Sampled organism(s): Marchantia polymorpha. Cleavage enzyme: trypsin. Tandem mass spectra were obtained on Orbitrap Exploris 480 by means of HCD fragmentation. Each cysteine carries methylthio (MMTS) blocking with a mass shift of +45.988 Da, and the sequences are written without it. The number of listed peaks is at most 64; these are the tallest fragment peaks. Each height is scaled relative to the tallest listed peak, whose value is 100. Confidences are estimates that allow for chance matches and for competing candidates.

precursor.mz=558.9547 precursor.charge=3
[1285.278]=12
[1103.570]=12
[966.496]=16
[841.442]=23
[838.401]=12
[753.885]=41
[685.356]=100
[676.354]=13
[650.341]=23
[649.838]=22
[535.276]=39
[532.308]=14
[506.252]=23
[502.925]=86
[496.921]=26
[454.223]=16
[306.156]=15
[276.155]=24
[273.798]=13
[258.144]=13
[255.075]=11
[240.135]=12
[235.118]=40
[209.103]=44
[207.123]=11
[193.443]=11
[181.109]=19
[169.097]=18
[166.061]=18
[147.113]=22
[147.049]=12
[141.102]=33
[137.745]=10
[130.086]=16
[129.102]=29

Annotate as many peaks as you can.
147.113 (y1), 276.155 (y2), 532.308 (y4), 841.442 (y7), 649.838 (y11++), 685.356 (y12++), 753.885 (y13++), 502.925 (y13+++), 535.276 (y14+++), 169.097 (b2), 306.156 (b3), 129.102 (y1-H2O), 130.086 (y1-NH3), 258.144 (y2-H2O), 676.354 (y12-H2O++), 506.252 (b10-NH3++), 141.102 (a2), 181.109 (internal HA-CO), 207.123 (internal PH-CO), 209.103 (internal HA), 235.118 (internal PH), 650.341 (y11++ isotope)

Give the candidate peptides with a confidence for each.
APHATAERPPDKQEK, probability 0.99